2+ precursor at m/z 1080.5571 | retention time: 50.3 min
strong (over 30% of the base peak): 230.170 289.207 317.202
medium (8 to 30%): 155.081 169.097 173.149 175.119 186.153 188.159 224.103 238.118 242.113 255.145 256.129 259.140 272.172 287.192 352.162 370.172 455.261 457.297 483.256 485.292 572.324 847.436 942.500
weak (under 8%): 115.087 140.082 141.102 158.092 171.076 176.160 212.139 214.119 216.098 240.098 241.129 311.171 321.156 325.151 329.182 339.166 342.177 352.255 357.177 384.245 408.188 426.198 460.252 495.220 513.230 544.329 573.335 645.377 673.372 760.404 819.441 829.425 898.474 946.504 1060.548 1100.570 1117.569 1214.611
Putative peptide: [TMT6plex]-SPASTSSVNGTPGSQLSTPR (0.99)
Mods: a TMT 6/10/11-plex tag on the N-terminus; Elemental formula: C86[13C]4H151N26[15N]O34; Explained intensity: 71%; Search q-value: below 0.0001; Organism: Mus musculus; Measured neutral mass: 2159.100 Da; Order taken from the database: P2-A3, P12-Q15, S17-T18
Identified fragments: 158.09 y1-17, 175.12 y1, 224.10 int. PGS-18, 230.17 whole tag, 238.12 int. PAS-18, 242.11 int. PGS, 255.15 y2-17, 256.13 int. PAS, 272.17 y2, 289.21 a1, 311.17 int. SQL-18, 317.20 b1, 329.18 int. SQL, 357.18 int. PAST, 370.17 int. NGTP, 457.30 a3, 460.25 y4, 483.26 int. PGSQL, 485.29 b3, 544.33 a4, 572.32 b4, 573.34 y5, 645.38 a5, 673.37 b5, 760.40 b6, 819.44 a7, 829.43 b7-18, 847.44 b7, 942.50 y9, 946.50 b8, 1060.55 b9, 1100.57 y11, 1117.57 b10, 1214.61 y12

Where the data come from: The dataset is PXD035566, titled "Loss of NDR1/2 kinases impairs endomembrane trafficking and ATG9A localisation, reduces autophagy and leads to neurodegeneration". The analysed material came from Mus musculus. Sample conditions: strain: C57BL/6J background; material: hippocampus; time: postnatal day 20; extract: total proteome (phospho-enrichment flow-through), high-pH reversed-phase fraction; tmt mix: 5 control and 5 Ndr1/2 double knockout hippocampi; fraction: high-pH fraction 4. The digesting enzyme was trypsin. Acquired on Orbitrap Eclipse with HCD.